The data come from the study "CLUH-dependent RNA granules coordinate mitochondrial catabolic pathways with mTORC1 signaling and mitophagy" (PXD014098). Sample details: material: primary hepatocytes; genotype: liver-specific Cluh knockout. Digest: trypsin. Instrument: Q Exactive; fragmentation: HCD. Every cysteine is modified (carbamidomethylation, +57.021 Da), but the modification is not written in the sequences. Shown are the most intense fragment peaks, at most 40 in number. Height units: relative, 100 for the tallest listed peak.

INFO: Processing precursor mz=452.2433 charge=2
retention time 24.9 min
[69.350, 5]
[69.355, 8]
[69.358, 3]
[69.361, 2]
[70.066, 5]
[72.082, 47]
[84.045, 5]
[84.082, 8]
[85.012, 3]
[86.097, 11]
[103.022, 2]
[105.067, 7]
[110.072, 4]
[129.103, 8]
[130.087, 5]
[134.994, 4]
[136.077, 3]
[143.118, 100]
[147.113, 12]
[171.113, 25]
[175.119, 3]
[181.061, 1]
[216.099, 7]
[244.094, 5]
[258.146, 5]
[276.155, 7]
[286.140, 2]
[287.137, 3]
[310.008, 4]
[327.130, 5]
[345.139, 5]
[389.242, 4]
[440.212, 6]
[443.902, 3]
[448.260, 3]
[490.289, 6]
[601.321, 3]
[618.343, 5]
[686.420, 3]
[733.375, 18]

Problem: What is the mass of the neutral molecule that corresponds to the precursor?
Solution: Neutral mass = 2 × (m/z − 1.00728) = 902.472 Da.

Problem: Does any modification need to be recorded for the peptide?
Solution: No reportable modification.

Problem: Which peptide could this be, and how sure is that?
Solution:
1) AVDQTIEK: near certain

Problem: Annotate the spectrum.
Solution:
72.082  Imm-V
84.045  Imm-E-18
84.082  Imm-K-17
86.097  Imm-L/I
129.103  y1-18
130.087  y1-17
143.118  a2
147.113  y1
171.113  b2
216.099  internal DQ-28
244.094  internal DQ
258.146  a3
276.155  y2
286.140  b3
327.130  internal DQT-18
345.139  internal DQT
389.242  y3
490.289  y4
601.321  y5-17
618.343  y5
733.375  y6

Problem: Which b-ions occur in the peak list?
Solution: b2 and b3.

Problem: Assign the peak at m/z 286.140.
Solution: m/z 286.140 = b3; the first 3 residues (AVD), charge 1+.

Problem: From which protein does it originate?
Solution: Lysosome membrane protein 2 (Scarb2, O35114), residues 32 to 39.

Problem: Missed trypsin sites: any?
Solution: None were missed.